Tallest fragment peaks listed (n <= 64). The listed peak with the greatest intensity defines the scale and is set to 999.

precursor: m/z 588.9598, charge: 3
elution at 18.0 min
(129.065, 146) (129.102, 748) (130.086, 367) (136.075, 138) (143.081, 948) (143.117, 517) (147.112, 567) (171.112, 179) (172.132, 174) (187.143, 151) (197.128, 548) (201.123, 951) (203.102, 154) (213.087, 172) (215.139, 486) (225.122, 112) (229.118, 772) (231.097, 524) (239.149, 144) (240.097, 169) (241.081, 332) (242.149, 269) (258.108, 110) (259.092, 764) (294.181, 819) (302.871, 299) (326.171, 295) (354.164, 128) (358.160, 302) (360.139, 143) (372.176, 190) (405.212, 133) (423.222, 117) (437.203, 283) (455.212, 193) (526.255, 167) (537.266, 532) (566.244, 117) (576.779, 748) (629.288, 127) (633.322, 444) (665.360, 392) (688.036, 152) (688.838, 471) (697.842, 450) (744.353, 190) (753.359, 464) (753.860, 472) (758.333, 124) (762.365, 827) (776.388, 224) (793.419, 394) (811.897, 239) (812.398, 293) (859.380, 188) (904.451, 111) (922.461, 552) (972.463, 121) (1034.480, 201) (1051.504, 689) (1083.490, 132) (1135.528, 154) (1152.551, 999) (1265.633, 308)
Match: AAVEQ(deam)LTEEQKNEFK - high
Formula: C76H121N19O29 | Calculated monoisotopic mass: 1763.8578 Da | Explained intensity: 88% | Bonds covered: 13 of 14 | Species: Mus musculus
Marked peaks: y1-H2O at 129.102, y1-NH3 at 130.086, b2 at 143.081, internal AV-CO at 143.117, y1 at 147.112, internal AV at 171.112, internal LT-CO at 187.143, internal LT-H2O at 197.128, internal VE-CO at 201.123, internal TE-CO at 203.102, internal TE-H2O at 213.087, internal LT at 215.139, internal VE at 229.118, internal TE at 231.097, internal EQ-H2O at 240.097, internal EQ(deam)-H2O at 241.081, b3 at 242.149, internal EQ at 258.108, internal EQ(deam) at 259.092, y2 at 294.181, internal EQ(deam)L-H2O at 354.164, internal VEQ(deam) at 358.160, internal TEE at 360.139, internal EQ(deam)L at 372.176, y3-H2O at 405.212, y3 at 423.222, y8^2 at 526.255, y4 at 537.266, y9^2 at 576.779, y10^2 at 633.322, y5 at 665.360, y11-H2O^2 at 688.838, y11^2 at 697.842, y12-H2O^2 at 753.359, y12-H2O^2 13C at 753.860, y12^2 at 762.365, y6-NH3 at 776.388, y6 at 793.419, y13^2 at 811.897, y13^2 13C at 812.398, y7-H2O at 904.451, y7 at 922.461, y8-NH3 at 1034.480, y8 at 1051.504, b10-NH3 at 1083.490, y9-NH3 at 1135.528, y9 at 1152.551, y10 at 1265.633

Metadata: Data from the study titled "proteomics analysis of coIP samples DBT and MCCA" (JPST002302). Sample from Mus musculus. Experimental condition: genotype: wild type; treatment: anti-MCCA antibody pull-down. Proteins were proteolysed with trypsin. Mass spectrometer Q Exactive, fragmentation HCD.